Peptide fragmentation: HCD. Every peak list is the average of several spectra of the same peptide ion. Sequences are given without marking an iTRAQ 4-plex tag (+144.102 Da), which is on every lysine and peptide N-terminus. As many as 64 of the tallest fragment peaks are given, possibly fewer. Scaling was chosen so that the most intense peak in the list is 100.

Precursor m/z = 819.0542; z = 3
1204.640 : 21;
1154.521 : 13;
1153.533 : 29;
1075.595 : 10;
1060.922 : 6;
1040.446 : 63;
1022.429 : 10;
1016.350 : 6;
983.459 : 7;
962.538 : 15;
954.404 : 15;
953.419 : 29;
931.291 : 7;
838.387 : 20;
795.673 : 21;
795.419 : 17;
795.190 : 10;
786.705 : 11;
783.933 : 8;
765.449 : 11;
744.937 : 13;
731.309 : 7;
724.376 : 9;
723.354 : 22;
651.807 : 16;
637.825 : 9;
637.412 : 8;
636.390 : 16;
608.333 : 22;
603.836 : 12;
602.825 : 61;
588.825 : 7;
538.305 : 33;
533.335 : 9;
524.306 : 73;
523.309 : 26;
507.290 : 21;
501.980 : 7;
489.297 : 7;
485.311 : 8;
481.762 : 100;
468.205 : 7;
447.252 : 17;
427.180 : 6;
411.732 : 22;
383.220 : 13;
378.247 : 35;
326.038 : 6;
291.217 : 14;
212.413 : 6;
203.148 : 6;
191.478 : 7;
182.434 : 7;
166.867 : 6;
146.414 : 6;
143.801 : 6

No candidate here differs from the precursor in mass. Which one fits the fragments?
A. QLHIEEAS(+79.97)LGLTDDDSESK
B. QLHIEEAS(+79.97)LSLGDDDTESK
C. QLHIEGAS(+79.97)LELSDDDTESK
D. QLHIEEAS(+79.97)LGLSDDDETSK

QLHIEGAS(+79.97)LELSDDDTESK, choice C.

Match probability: 0.98
Assignments: y1 = 291.217 | y2 = 378.247 | b5²⁺ = 383.220 | b6²⁺ = 411.732 | b7²⁺ = 447.252 | y7-H2O²⁺ = 468.205 | b8-H3PO4²⁺ = 481.762 | y3 = 507.290 | b3 = 523.309 | b9-H3PO4²⁺ = 538.305 | b10-H3PO4²⁺ = 602.825 | y4 = 608.333 | b4 = 636.390 | b10²⁺ = 651.807 | y5 = 723.354 | b5 = 765.449 | y6 = 838.387 | y7 = 953.419 | b8-H3PO4 = 962.538 | y8-H2O = 1022.429 | y8 = 1040.446 | b9-H3PO4 = 1075.595 | y9 = 1153.533 | y9+i = 1154.521 | b10-H3PO4 = 1204.640